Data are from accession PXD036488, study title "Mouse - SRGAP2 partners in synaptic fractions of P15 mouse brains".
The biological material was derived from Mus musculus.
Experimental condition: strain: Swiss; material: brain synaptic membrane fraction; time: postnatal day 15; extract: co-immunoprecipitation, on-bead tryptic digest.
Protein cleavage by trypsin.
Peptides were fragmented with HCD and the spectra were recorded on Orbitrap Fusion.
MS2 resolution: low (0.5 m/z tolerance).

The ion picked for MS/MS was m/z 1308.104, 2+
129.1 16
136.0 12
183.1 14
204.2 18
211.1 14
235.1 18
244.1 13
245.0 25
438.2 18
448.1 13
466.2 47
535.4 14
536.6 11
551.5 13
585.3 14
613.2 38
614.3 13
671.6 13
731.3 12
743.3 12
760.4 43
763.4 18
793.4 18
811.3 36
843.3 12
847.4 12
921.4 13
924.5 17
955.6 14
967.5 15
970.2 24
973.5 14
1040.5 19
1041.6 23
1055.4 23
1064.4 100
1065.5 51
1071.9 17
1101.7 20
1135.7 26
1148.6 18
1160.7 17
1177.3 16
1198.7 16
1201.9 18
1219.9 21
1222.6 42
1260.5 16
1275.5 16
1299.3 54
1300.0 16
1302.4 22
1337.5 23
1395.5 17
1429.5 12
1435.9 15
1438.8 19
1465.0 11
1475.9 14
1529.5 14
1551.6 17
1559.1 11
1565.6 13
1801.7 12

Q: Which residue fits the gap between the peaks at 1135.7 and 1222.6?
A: The separation is 86.9, consistent with serine (S) at residue mass 87.0.

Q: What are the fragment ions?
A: 244.1 y2-H2O, 245.0 y2-NH3, 438.2 a4, 448.1 y4 or b4-H2O, 466.2 b4, 535.4 y5, 585.3 a5, 613.2 b5, 614.3 b5 13C, 743.3 b6-NH3, 760.4 b6, 793.4 y7-H2O, 811.3 y7, 847.4 b7, 967.5 y9, 973.5 b9-H2O, 1064.4 y10, 1065.5 y10 13C, 1135.7 y11, 1177.3 b11, 1222.6 y12, 1260.5 b12-H2O, 1299.3 p-H2O²⁺, 1337.5 y13, 1438.8 y14, 1551.6 b15

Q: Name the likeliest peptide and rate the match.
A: DVNHFFSGSSVTDSAPGVFESVSSR
Chance of being right: 99%

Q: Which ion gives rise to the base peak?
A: m/z 1064.4 is due to y10, that is, the last 10 residues (PGVFESVSSR), charge 1+.

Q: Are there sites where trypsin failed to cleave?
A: Zero missed sites.